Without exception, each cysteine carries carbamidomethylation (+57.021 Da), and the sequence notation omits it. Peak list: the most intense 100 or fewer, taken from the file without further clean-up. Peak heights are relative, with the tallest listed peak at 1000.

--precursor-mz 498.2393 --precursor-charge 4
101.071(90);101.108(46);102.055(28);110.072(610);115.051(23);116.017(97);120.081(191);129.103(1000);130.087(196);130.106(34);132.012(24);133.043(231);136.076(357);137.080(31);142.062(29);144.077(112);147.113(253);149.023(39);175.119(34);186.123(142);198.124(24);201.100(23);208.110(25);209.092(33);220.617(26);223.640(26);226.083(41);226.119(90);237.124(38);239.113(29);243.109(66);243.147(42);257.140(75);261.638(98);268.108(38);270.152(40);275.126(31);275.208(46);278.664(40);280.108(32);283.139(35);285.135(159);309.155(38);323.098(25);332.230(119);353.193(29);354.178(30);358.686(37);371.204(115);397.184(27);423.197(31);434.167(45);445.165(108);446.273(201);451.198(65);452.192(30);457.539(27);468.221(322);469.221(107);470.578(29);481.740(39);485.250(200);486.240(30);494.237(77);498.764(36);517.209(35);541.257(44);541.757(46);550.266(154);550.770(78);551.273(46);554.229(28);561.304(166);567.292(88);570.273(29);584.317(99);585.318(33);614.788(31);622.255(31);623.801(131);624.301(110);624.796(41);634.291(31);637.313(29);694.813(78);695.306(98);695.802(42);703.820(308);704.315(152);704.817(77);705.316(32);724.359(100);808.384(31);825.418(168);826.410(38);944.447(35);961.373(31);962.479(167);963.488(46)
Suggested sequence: KNQNVCFHHTYDNGKK
Conf.: 99%
Runners-up: none in contention
Formula: C85H128N28O26S; Theoretical neutral mass: 1988.9275 Da; Bond coverage: 14 of 15; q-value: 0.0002; Measured neutral mass: 1988.928 Da; Order taken from the database: K1-N2
Peak labels: 101.071 = imm(Q), 101.108 = a1, 110.072 = imm(H), 120.081 = imm(F), 129.103 = y1-18, 130.087 = y1-17, 130.106 = y1-18 isotope, 133.043 = imm(C(cam)), 136.076 = imm(Y), 137.080 = imm(Y) isotope, 147.113 = y1, 186.123 = int(GK), 223.640 = y4(2+), 226.119 = b2-17, 239.113 = int(HT), 243.109 = int(NQ), 243.147 = b2, 257.140 = int(FH-28), 275.126 = int(HH), 275.208 = y2, 285.135 = int(FH), 332.230 = y3, 353.193 = b3-18, 354.178 = b3-17, 371.204 = b3, 445.165 = int(CFH), 446.273 = y4, 468.221 = b4-17, 469.221 = b4-17 isotope, 481.740 = y8(2+), 485.250 = b4, 541.257 = y9-18(2+), 541.757 = y9-17(2+), 550.266 = y9(2+), 550.770 = y9(2+) isotope, 551.273 = y9(2+) 2nd isotope, 561.304 = y5, 567.292 = b5-17, 584.317 = b5, 585.318 = b5 isotope, 614.788 = y10-18(2+), 623.801 = y10(2+), 624.301 = y10(2+) isotope, 694.813 = y11-18(2+), 695.306 = y11-17(2+), 695.802 = y11-17(2+) isotope, 703.820 = y11(2+), 724.359 = y6, 808.384 = y7-17, 825.418 = y7, 944.447 = y8-18, 962.479 = y8, 963.488 = y8 isotope

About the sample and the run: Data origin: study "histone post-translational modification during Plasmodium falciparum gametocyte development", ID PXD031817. Sample: Plasmodium falciparum 3D7. Recorded for this sample: strain: 3D7; material: gametocytes; extract: acid-extracted histones, in-gel digest. The digesting enzyme was trypsin. Instrument used: Q Exactive Plus.